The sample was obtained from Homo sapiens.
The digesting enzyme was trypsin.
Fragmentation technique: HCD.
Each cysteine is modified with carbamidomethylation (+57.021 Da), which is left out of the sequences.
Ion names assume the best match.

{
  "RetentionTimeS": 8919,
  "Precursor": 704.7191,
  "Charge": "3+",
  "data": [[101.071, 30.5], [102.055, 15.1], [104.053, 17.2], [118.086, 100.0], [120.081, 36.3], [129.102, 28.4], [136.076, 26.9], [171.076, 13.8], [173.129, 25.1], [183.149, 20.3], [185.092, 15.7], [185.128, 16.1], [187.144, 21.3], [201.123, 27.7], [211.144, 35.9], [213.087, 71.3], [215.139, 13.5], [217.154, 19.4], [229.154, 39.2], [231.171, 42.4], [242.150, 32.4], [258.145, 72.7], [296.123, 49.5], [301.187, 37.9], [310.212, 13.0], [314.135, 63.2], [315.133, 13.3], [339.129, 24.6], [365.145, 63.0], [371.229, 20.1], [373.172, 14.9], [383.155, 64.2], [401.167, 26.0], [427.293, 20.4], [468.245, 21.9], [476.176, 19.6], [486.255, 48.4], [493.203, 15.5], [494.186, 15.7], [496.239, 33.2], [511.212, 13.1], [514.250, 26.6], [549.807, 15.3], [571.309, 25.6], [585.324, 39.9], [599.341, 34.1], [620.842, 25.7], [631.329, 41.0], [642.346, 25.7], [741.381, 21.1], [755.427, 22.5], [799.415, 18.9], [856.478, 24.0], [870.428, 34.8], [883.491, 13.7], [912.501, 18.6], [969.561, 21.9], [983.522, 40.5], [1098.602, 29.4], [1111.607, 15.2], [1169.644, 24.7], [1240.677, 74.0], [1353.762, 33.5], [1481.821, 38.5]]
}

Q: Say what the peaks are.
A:
- y1 +V, 118.086
- y2 +L, 231.171
- y6, 631.329
- b3 +SGI, 258.145
- b4 +I, 371.229
- b5 +D, 486.255
- b6 +L, 599.341
- b8 +KE, 856.478
- b9 +L, 969.561
- b10 +E, 1098.602
- b10++, 549.807
- b11 +A, 1169.644
- b11++, 585.324
- b12 +A, 1240.677
- b12++, 620.842
- b13 +I, 1353.762
- b14 +Q, 1481.821
- y7-H2O, 741.381
- b5-H2O, 468.245
- int(PDT-H2O), 296.123
- int(PDT), 314.135
- int(PDTS), 401.167
- int(PDTSL), 514.250
- immonium Q, 101.071
- immonium E, 102.055

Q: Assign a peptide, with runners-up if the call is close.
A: SGIIDLKELEAAIQPDTSLV [confident, 99%]

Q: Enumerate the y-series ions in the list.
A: y1, y2 and y6.

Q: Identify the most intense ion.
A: The signal at m/z 118.086 corresponds to y1, namely the last residue (V), charge 1+.

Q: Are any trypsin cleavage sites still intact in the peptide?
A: Missed cleavages: 1; C-terminal to K7.

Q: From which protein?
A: Cysteine desulfurase (NFS1, Q9Y697), residues 181 to 200.